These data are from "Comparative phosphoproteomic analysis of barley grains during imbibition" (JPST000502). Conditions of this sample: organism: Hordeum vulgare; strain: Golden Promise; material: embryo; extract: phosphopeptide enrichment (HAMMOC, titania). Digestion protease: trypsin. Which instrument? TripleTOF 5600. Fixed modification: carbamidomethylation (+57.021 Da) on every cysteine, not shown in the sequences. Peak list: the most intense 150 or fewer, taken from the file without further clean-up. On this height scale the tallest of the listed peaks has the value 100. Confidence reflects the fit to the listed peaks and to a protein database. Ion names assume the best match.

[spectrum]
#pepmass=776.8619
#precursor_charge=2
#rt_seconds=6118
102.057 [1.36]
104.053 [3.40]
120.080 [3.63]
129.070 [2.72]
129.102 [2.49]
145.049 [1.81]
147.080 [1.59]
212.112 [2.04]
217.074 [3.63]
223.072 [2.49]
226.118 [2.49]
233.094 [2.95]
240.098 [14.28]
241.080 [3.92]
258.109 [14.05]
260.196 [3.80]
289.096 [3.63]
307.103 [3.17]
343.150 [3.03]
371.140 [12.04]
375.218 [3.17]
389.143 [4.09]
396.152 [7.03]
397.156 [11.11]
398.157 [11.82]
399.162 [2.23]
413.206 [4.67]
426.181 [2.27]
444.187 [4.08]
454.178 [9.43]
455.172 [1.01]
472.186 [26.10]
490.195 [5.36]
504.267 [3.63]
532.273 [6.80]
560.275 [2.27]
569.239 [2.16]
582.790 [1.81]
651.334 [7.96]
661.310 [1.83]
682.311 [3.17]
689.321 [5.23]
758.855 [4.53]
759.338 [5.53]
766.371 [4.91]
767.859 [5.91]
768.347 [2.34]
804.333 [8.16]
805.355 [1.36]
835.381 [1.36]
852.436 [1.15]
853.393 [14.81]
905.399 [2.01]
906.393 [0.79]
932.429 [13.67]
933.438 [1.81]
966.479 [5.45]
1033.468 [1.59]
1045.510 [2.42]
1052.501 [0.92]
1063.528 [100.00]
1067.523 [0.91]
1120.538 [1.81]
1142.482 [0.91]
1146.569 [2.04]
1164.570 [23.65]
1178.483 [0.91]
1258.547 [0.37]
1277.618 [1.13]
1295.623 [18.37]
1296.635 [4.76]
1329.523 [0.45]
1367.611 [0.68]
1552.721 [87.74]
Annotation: y2+ = 260.196; y3+ = 375.218; y4+ = 504.267; y5+ = 651.334; y6+ = 766.371; y7+ = 853.393; y8+ = 966.479; y9+ = 1063.528; y9++ = 532.273; y10+ = 1164.570; y10++ = 582.790; y11+ = 1295.623; b2+ = 258.109; b3+ = 389.143; b4+ = 490.195; b10+ = 1178.483; y7-H2O+ = 835.381; y9-H2O+ = 1045.510; y10-H2O+ = 1146.569; y11-H2O+ = 1277.618; b2-H2O+ = 240.098; b2-NH3+ = 241.080; b3-H2O+ = 371.140; b4-H2O+ = 472.186; b5-H2O+ = 569.239; b6-H2O+ = 682.311; precursor-H2O++ = 767.859; precursor-NH3++ = 768.347; precursor+ = 1552.721; internal MT = 233.094; immonium M = 104.053; immonium F = 120.080; y11+ isotope = 1296.635
Match: EQMTPLSDFEDKL
P(correct): 0.99
Formula: C67H105N15O25S | Precursor mass error: -2.2 ppm | Backbone bonds with an ion: 10 of 12 | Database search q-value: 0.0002 | Precursor neutral mass: 1551.709 Da | Stretches of unproven order: E1-Q2, K12-L13